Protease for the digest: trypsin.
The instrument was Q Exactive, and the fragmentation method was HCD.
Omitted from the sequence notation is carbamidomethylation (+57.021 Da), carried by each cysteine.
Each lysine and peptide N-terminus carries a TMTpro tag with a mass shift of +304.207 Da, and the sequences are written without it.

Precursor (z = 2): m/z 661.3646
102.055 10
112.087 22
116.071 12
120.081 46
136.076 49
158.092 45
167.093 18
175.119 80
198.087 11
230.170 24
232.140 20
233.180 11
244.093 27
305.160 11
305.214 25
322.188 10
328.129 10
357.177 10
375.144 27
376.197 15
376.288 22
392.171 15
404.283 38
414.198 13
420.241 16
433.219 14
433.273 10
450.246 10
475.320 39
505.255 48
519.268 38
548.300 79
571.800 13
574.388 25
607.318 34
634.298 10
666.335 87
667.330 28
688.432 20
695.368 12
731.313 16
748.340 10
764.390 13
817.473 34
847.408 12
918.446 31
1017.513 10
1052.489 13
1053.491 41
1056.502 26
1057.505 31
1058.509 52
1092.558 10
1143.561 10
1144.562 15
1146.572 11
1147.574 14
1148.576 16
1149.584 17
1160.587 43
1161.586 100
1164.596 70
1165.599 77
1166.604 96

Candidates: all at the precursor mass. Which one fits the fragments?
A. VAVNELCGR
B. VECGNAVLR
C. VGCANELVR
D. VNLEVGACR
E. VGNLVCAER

VAVNELCGR (A). The number of matched b and y ions is 13 for A, 3 for B, 3 for C, 3 for D and 5 for E.

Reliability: high, 99%
Ions assigned: 102.055: immonium E, 112.087: immonium R-NH3, 158.092: y1-NH3+, 175.119: y1+, 232.140: y2+, 305.214: intact tag, 357.177: int(NEL), 375.144: y3-NH3+, 376.288: a1+, 392.171: y3+, 404.283: b1+, 414.198: int(AVNE), 475.320: b2+, 505.255: y4+, 574.388: b3+, 634.298: y5+, 688.432: b4+, 731.313: y6-NH3+, 748.340: y6+, 817.473: b5+, 847.408: y7+, 918.446: y8+